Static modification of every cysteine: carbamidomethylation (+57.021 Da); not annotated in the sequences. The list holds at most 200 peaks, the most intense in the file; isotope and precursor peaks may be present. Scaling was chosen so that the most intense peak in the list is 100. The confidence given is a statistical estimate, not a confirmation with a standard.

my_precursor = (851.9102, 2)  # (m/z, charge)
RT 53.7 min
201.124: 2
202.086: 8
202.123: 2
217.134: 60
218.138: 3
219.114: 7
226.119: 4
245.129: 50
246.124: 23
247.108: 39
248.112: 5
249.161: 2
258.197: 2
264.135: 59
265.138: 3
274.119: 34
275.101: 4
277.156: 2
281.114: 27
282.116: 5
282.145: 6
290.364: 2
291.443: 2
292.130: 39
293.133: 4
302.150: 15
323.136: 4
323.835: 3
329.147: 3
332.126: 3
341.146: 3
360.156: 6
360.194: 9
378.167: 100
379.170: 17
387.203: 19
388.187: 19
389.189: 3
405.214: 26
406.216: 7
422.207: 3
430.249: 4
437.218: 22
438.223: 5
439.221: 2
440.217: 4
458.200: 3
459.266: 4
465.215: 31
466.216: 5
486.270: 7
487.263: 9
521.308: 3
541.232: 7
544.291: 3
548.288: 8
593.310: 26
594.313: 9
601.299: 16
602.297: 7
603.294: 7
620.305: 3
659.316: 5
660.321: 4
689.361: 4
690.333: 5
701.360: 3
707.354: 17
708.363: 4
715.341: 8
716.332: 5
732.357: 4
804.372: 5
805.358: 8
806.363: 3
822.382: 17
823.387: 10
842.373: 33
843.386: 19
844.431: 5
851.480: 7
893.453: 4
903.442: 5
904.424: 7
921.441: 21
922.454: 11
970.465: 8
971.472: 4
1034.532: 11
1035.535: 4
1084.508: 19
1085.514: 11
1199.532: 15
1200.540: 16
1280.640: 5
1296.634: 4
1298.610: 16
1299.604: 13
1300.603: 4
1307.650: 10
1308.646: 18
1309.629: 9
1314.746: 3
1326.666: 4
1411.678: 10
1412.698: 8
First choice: QYIVDNKPFGYPFD (99%)
Mass error: +1.2 ppm
Intensity explained: 66%
Bonds covered: 9 of 13
Source protein: Arylphorin (LOC113516268, Q24995)
Location: 646-659
Taxon: Galleria mellonella
Neutral mass: 1701.806 Da
Stretches of unproven order: Q1-Y2, P8-G10, F13-D14
What each peak is: {"281.114": "y2", "378.167": "y3", "541.232": "y4", "842.373": "y7", "970.465": "y8", "1084.508": "y9", "1199.532": "y10", "1298.610": "y11", "1411.678": "y12", "292.130": "b2", "405.214": "b3", "360.156": "y3-18", "274.119": "b2-18", "275.101": "b2-17", "387.203": "b3-18", "388.187": "b3-17", "486.270": "b4-18", "487.263": "b4-17", "601.299": "b5-18", "715.341": "b6-18", "716.332": "b6-17", "844.431": "b7-17", "544.291": "b9-18^2+", "1307.650": "b11-18", "1308.646": "b11-17", "264.135": "a2", "843.386": "precursor-17^2+", "217.134": "internal PF-28", "245.129": "internal PF", "249.161": "internal YI-28", "277.156": "internal YI", "302.150": "internal PFG", "329.147": "internal VDN", "430.249": "internal KPFG", "465.215": "internal PFGY", "218.138": "internal PF-28 M+1", "265.138": "a2 M+1", "282.116": "y2 M+1", "293.133": "b2 M+1", "379.170": "y3 M+1", "389.189": "b3-17 M+1", "406.216": "b3 M+1", "466.216": "internal PFGY M+1", "602.297": "b5-18 M+1", "971.472": "y8 M+1", "1085.514": "y9 M+1", "1200.540": "y10 M+1", "1299.604": "y11 M+1", "1300.603": "y11 M+2"}

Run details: The sample under study is from Galleria mellonella. The sample: material: saliva; time: larva; medium: beeswax. Digested with trypsin. Mass spectrometer: Q Exactive HF.